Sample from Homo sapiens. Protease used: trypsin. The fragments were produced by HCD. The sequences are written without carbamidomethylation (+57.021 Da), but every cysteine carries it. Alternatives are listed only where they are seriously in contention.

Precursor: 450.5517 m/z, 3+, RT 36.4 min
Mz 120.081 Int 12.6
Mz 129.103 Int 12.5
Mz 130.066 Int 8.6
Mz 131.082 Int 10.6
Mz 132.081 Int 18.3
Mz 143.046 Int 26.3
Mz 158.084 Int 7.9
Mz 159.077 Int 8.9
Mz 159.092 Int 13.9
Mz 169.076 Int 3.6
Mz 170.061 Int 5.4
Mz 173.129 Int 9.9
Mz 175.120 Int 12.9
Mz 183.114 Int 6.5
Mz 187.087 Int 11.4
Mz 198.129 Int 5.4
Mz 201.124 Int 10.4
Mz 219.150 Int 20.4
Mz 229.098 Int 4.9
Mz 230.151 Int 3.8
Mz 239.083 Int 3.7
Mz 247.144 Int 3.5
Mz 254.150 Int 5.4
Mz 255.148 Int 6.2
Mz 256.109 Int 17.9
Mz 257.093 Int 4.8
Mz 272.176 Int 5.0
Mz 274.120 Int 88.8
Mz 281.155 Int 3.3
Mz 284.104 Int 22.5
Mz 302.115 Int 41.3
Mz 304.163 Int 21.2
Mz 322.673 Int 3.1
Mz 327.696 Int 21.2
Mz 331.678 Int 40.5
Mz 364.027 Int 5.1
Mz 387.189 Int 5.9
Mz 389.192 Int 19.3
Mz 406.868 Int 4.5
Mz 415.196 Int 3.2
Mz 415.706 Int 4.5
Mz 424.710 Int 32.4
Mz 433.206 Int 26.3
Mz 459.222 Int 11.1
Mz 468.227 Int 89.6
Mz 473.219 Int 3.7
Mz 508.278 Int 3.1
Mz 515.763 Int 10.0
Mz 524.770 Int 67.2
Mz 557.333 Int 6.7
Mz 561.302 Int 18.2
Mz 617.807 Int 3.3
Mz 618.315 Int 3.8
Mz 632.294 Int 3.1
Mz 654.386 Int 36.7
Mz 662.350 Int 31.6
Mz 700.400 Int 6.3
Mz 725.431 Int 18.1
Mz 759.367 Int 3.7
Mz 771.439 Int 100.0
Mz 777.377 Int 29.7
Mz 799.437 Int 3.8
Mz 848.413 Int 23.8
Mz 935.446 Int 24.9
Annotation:
175.120: y1
304.163: y2
433.206: y3
561.302: y4
281.155: y4²⁺
662.350: y5
331.678: y5²⁺
777.377: y6
389.192: y6²⁺
848.413: y7
424.710: y7²⁺
935.446: y8
468.227: y8²⁺
524.770: y9²⁺
617.807: y10²⁺
302.115: b2
415.196: b3
459.222: b8²⁺
322.673: y5-H2O²⁺
759.367: y6-H2O
415.706: y7-H2O²⁺
515.763: y9-H2O²⁺
284.104: b2-H2O
274.120: a2
131.082: internal SA-CO
159.077: internal SA
173.129: internal LS-CO
183.114: internal LS-H2O
201.124: internal LS
230.151: internal TK
387.189: internal KEE
159.092: imm W
Suggested sequence: N[Deamidated]WLSADTKEER, probability 99%
PTMs: deamidation on N1; Theoretical neutral mass: 1348.6259 Da; Precursor mass error: +5.4 ppm; Share of listed intensity explained: 64%; Cleavages seen: 10 of 10; Protein's organism: Homo sapiens; Order taken from the database: none